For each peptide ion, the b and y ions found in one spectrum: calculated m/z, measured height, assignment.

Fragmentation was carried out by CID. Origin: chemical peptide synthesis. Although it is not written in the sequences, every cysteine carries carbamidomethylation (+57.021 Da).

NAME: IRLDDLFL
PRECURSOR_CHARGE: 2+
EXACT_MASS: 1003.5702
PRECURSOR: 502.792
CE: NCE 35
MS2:
270.192 -> 3 b2
279.170 -> 36 y2
363.711 -> 2 b6(2+)
392.254 -> 2 y3
437.245 -> 85 b7(2+)
498.303 -> 3 b4
613.330 -> 5 b5
726.414 -> 70 b6
735.392 -> 3 y6
873.483 -> 100 b7

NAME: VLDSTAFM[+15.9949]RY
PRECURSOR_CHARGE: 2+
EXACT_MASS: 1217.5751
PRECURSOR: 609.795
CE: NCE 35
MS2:
213.160 -> 22 b2
328.187 -> 26 b3
338.182 -> 21 y2
402.689 -> 4 y6(2+)
415.219 -> 12 b4
446.205 -> 1 y7(2+)
485.218 -> 32 y3
503.719 -> 12 y8(2+)
516.266 -> 14 b5
519.258 -> 54 b9(2+)
560.261 -> 15 y9(2+)
587.304 -> 45 b6
632.286 -> 79 y4
703.323 -> 66 y5
734.372 -> 9 b7
804.371 -> 29 y6
881.407 -> 9 b8
891.403 -> 34 y7
1006.430 -> 100 y8
1037.508 -> 3 b9
1119.514 -> 3 y9

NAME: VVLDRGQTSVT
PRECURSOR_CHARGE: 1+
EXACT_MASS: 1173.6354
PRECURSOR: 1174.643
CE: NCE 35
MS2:
583.356 -> 17 b5
640.378 -> 4 b6
748.395 -> 100 y7
768.436 -> 6 b7
863.422 -> 6 y8
869.484 -> 7 b8
956.516 -> 17 b9
976.506 -> 5 y9
1055.584 -> 72 b10

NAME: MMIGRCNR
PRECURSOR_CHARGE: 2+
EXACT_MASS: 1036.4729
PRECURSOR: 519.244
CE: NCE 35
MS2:
175.119 -> 31 y1
263.088 -> 100 b2
289.162 -> 13 y2
303.150 -> 4 y4(2+)
331.661 -> 11 y5(2+)
376.172 -> 16 b3
388.203 -> 49 y6(2+)
432.188 -> 9 b7(2+)
433.194 -> 13 b4
449.193 -> 51 y3
453.723 -> 31 y7(2+)
589.295 -> 27 b5
662.315 -> 16 y5
749.326 -> 13 b6
775.399 -> 16 y6
863.368 -> 76 b7
906.440 -> 4 y7

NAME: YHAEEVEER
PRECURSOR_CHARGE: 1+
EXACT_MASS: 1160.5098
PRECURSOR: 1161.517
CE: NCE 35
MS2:
372.167 -> 8 b3
433.204 -> 3 y3
501.209 -> 12 b4
532.273 -> 31 y4
630.252 -> 32 b5
661.315 -> 46 y5
729.320 -> 55 b6
790.358 -> 8 y6
858.363 -> 49 b7
861.395 -> 22 y7
987.405 -> 100 b8
998.454 -> 13 y8

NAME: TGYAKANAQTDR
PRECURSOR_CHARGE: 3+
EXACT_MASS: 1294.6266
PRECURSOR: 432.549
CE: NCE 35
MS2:
159.076 -> 13 b2
175.119 -> 3 y1
260.130 -> 2 y4(2+)
290.146 -> 2 y2
295.648 -> 3 y5(2+)
322.140 -> 10 b3
353.680 -> 6 b7(2+)
388.188 -> 1 y7(2+)
389.198 -> 5 b8(2+)
391.194 -> 14 y3
393.177 -> 5 b4
452.236 -> 10 y8(2+)
453.227 -> 5 b9(2+)
487.754 -> 70 y9(2+)
503.751 -> 2 b10(2+)
519.252 -> 9 y4
561.265 -> 10 b11(2+)
569.286 -> 100 y10(2+)
590.289 -> 2 y5
597.797 -> 54 y11(2+)
706.352 -> 2 b7
775.369 -> 2 y7
777.389 -> 2 b8

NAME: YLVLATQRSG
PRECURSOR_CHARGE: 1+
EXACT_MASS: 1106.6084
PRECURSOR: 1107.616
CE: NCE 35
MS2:
319.172 -> 3 y3
376.223 -> 9 b3
447.231 -> 13 y4
489.307 -> 5 b4
548.279 -> 13 y5
560.344 -> 9 b5
619.316 -> 14 y6
661.392 -> 6 b6
732.400 -> 11 y7
789.451 -> 9 b7
831.468 -> 12 y8
944.552 -> 5 y9
945.552 -> 100 b8
1032.584 -> 39 b9

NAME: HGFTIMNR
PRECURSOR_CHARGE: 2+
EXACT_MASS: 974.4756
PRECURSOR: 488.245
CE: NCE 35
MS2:
175.119 -> 5 y1
195.088 -> 43 b2
289.162 -> 3 y2
342.156 -> 21 b3
391.205 -> 1 y6(2+)
401.189 -> 1 b7(2+)
420.202 -> 12 y3
443.204 -> 5 b4
533.286 -> 16 y4
556.288 -> 7 b5
634.334 -> 58 y5
687.328 -> 6 b6
781.403 -> 79 y6
801.371 -> 6 b7
838.424 -> 100 y7

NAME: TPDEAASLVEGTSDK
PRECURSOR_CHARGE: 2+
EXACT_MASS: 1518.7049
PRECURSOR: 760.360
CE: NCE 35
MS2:
262.140 -> 2 y2
314.135 -> 8 b3
349.172 -> 7 y3
443.177 -> 15 b4
450.219 -> 5 y4
468.238 -> 1 y9(2+)
507.241 -> 37 y5
514.214 -> 18 b5
539.275 -> 1 y11(2+)
585.251 -> 15 b6
636.284 -> 65 y6
661.310 -> 2 y13(2+)
672.284 -> 6 b7
709.836 -> 30 y14(2+)
735.352 -> 67 y7
785.368 -> 10 b8
848.436 -> 42 y8
884.436 -> 17 b9
935.468 -> 100 y9
1006.505 -> 98 y10
1013.479 -> 15 b10
1070.500 -> 3 b11
1077.542 -> 54 y11
1171.548 -> 4 b12
1206.585 -> 18 y12
1321.612 -> 21 y13
1373.607 -> 6 b14
1418.665 -> 1 y14

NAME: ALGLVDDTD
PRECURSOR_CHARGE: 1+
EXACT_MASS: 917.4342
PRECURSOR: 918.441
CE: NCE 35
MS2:
355.234 -> 14 b4
454.302 -> 23 b5
465.146 -> 3 y4
564.215 -> 22 y5
569.329 -> 22 b6
677.299 -> 8 y6
684.356 -> 44 b7
734.320 -> 43 y7
785.404 -> 100 b8
847.404 -> 4 y8

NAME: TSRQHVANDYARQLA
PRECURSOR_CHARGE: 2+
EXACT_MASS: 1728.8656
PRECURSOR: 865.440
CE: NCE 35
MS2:
345.188 -> 1 b3
558.336 -> 2 y5
586.776 -> 1 b10(2+)
610.306 -> 2 b5
709.374 -> 3 b6
721.399 -> 100 y6
764.374 -> 2 b13(2+)
771.400 -> 5 y13(2+)
780.411 -> 2 b7
814.916 -> 2 y14(2+)
820.916 -> 10 b14(2+)
836.426 -> 3 y7
894.454 -> 2 b8
950.469 -> 2 y8
1009.481 -> 88 b9
1021.506 -> 6 y9
1120.575 -> 2 y10
1172.544 -> 1 b10
1257.633 -> 3 y11
1385.692 -> 2 y12

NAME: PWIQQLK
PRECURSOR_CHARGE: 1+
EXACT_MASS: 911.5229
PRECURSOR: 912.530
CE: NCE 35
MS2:
284.139 -> 27 b2
388.255 -> 13 y3
397.223 -> 25 b3
516.314 -> 20 y4
525.282 -> 39 b4
629.398 -> 50 y5
653.341 -> 68 b5
766.425 -> 100 b6
815.477 -> 11 y6

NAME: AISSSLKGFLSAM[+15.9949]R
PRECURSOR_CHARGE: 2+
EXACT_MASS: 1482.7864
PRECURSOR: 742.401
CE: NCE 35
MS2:
393.191 -> 12 y3
446.225 -> 12 b5
480.223 -> 12 y4
519.792 -> 6 y9(2+)
546.308 -> 6 b11(2+)
559.309 -> 25 b6
563.308 -> 19 y10(2+)
581.827 -> 6 b12(2+)
593.308 -> 19 y5
606.824 -> 12 y11(2+)
650.340 -> 44 y12(2+)
687.404 -> 25 b7
706.882 -> 19 y13(2+)
797.397 -> 100 y7
891.493 -> 25 b9
925.492 -> 38 y8
1004.578 -> 12 b10
1038.576 -> 19 y9
1125.609 -> 12 y10
1299.673 -> 6 y12

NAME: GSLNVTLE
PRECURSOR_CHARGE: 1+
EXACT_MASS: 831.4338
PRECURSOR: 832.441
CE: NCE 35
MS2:
362.192 -> 1 y3
372.188 -> 2 b4
461.261 -> 4 y4
471.256 -> 27 b5
572.304 -> 24 b6
575.304 -> 6 y5
685.388 -> 100 b7
688.388 -> 2 y6